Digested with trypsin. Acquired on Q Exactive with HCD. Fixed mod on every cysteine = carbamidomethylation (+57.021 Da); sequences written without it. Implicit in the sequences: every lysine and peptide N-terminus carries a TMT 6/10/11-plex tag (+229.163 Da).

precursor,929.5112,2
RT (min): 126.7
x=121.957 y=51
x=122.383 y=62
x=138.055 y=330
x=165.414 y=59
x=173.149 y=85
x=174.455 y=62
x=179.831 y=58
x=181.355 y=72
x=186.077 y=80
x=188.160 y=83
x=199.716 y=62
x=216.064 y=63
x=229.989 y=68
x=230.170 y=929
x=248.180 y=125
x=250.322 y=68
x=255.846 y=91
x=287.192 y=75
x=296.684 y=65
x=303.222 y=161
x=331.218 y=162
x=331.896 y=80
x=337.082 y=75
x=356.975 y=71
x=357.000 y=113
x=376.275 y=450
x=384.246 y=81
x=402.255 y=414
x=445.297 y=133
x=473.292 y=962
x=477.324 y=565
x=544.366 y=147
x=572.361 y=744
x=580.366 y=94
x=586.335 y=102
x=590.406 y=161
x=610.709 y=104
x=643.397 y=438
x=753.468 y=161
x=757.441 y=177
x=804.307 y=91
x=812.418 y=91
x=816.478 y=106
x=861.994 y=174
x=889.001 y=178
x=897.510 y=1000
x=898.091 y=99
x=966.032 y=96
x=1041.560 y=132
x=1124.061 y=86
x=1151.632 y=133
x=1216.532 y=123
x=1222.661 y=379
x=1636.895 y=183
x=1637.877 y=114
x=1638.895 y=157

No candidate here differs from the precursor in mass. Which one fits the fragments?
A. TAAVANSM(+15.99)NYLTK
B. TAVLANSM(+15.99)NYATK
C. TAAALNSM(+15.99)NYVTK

Answer: A (TAAVANSM(+15.99)NYLTK). b and y ion matches: 10 for A, 4 for B and 5 for C.

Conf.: 99%
Annotated peaks: 897.510: precursor-CH4SO^2+, 473.292: b3, 230.170: intact tag, 572.361: b4, 477.324: y2, 376.275: y1, 643.397: b5, 402.255: b2, 1222.661: y9-CH4SO, 757.441: b6, 331.218: b1, 303.222: a1, 590.406: y3, 753.468: y4, 544.366: a4, 445.297: a3, 1151.632: y8-CH4SO, 384.246: b2-H2O